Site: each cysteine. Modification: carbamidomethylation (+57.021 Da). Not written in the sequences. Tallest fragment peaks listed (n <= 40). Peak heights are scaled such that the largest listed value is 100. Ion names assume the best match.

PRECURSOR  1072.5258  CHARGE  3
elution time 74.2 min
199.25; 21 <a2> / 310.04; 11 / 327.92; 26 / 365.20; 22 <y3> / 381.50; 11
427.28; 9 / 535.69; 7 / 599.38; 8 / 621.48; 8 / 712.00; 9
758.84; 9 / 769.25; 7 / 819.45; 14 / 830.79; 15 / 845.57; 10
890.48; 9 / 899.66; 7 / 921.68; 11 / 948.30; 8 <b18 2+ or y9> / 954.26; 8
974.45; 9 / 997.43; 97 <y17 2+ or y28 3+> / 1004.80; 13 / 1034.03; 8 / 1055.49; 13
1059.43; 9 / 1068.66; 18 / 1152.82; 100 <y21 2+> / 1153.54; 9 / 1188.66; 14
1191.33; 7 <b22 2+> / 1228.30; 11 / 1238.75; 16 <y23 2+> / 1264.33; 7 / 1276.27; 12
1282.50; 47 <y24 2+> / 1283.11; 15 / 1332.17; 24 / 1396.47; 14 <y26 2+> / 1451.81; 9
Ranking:
  LLPTEVSTAPAAAEREEEEEDLNADAVFAK (confidence 90%)
PTMs: none | Formula: C138H219N35O53 | Explained intensity: 49% | Backbone bonds with an ion: 6 of 29 | Measured neutral mass: 3214.556 Da | Residues whose order the peaks leave open: L1-T4, E5-V6, T8-A9, P10-L22, N23-V27, F28-K30

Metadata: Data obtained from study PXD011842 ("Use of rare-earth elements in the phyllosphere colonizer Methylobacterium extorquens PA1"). The sample derives from Methylorubrum extorquens PA1. Sample details: strain: PA1; material: bacterial cells; setting: in planta (Arabidopsis thaliana phyllosphere). Proteolysis was carried out with trypsin. Fragmentation: HCD; instrument: Orbitrap Fusion. The fragment scans are low resolution (about ±0.5 m/z).